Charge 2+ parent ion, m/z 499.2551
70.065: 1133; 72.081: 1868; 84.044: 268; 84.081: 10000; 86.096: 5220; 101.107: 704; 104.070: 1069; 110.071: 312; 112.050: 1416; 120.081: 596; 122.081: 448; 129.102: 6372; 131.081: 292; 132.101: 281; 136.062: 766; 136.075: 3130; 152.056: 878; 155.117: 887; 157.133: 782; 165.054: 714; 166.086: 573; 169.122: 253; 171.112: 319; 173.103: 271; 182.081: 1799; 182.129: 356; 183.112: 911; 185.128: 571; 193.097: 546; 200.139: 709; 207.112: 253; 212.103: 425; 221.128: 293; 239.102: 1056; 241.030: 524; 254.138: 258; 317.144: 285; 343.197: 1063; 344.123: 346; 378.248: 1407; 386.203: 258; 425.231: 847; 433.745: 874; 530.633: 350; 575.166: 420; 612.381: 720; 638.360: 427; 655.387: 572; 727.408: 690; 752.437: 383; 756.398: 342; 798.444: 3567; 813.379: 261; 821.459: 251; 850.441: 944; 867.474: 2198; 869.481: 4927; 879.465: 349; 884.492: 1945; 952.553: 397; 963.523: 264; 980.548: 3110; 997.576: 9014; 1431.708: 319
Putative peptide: IAKLM(+15.99)GEGY (high, 90%)
Modifications: oxidation on M5; Chemical formula: C44H72N10O14S; Mass error: +0.6 ppm; Cleavages seen: 3 of 8; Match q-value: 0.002; Source protein: E3 ubiquitin-protein ligase CBL-B (CBLB, Q13191); Protein positions: 936-944; Species: Homo sapiens; Neutral mass: 996.496 Da
Labelled peaks:
imm E-H2O: 84.04
imm K-NH3: 84.08
imm L/I: 86.10
imm K: 101.11
imm Y: 136.08
a2: 157.13
y1: 182.08
b2: 185.13
y2: 239.10
y7: 813.38

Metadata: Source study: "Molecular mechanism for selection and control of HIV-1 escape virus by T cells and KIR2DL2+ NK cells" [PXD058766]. The study's record names Homo sapiens and Human immunodeficiency virus 1. Recorded for this sample: strain: CD4.221-C*12:02; material: B lymphoblastoid cells; treatment: HIV-1 NL4-3 infection; genotype: virus wild type; time: 3 days post infection; extract: HLA class I peptides (W6/32 immunoprecipitation); fraction: even fraction pool. Undigested sample; no protease applied. Acquired on Q Exactive HF.